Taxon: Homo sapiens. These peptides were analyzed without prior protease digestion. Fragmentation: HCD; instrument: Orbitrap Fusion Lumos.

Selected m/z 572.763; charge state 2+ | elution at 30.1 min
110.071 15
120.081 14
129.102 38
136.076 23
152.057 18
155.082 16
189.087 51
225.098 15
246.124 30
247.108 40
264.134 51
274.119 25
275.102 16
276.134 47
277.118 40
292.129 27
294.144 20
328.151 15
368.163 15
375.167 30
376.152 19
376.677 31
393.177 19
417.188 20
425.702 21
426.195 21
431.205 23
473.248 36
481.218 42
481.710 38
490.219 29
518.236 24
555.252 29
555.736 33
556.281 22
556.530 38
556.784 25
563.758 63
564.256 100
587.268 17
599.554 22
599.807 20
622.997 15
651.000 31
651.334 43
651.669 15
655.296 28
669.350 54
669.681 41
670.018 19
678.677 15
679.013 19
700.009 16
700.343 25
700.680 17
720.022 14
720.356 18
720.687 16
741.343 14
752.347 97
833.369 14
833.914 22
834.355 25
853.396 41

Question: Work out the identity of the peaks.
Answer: [(294.14, "y2 +QF"), (431.21, "y3 +H"), (518.24, "y4 +S"), (655.30, "y5 +H"), (328.15, "y5^2+"), (752.35, "y6 +P"), (376.68, "y6^2+"), (853.40, "y7 +T"), (292.13, "b2 +QY"), (393.18, "b3 +T"), (426.20, "b7^2+"), (490.22, "b8^2+ +Q"), (276.13, "y2-H2O"), (277.12, "y2-NH3"), (368.16, "y6-NH3^2+"), (274.12, "b2-H2O"), (275.10, "b2-NH3"), (375.17, "b3-H2O"), (376.15, "b3-NH3"), (833.37, "b7-H2O"), (834.36, "b7-NH3"), (417.19, "b7-H2O^2+"), (481.22, "b8-H2O^2+"), (481.71, "b8-NH3^2+"), (264.13, "a2"), (563.76, "p-H2O^2+"), (225.10, "HS internal"), (587.27, "PHSHQ internal"), (110.07, "imm H"), (120.08, "imm F"), (136.08, "imm Y")]

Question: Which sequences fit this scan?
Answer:
* QYTPHSHQF | 99%

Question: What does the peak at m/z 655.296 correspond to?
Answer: m/z 655.296 represents y5, namely the last 5 residues (HSHQF), charge 1+.

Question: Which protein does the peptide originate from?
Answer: Regulatory-associated protein of mTOR (RPTOR, Q8N122), residues 915 to 923.